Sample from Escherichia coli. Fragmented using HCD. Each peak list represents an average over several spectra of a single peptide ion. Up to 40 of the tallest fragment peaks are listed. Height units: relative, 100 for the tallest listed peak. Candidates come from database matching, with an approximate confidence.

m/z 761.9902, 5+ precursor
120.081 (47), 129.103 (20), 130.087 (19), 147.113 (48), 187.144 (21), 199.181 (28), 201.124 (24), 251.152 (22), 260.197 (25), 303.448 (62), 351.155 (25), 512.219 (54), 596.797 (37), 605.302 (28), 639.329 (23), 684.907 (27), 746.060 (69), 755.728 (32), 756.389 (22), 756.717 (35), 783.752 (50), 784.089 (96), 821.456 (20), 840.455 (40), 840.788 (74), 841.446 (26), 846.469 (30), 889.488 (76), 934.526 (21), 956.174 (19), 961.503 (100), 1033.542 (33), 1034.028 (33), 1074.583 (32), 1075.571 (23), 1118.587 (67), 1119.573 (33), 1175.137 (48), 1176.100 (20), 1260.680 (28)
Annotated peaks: 784.089 = y20+++ iso1, 889.488 = y23+++, 840.788 = y22+++ iso1, 746.060 = y19+++, 1118.587 = y19++, 512.219 = b9-H2O++, 783.752 = y20+++, 147.113 = y1, 1175.137 = y20++, 120.081 = imm(F), 840.455 = y22+++, 1034.028 = y17++ iso1, 1033.542 = y17++, 260.197 = y2, 201.124 = internal TV, 251.152 = b2, 129.103 = y1-H2O, 821.456 = y21+++, 130.087 = y1-NH3, 956.174 = y25+++
Peptide candidates:
  IHNGDM(+15.99)QQTVFGILGINEEEQREKFGFLLDALK [90%]
Modified residues: oxidation on M6; Intensity explained: 58%; Backbone bonds with an ion: 10 of 32; Source protein: Aspartate--tRNA ligase (aspS, P21889); Protein's organism: Escherichia coli; Residues the ladder does not order: I1-H2, N3-Q8, T9-V10, G15-I16, N17-A31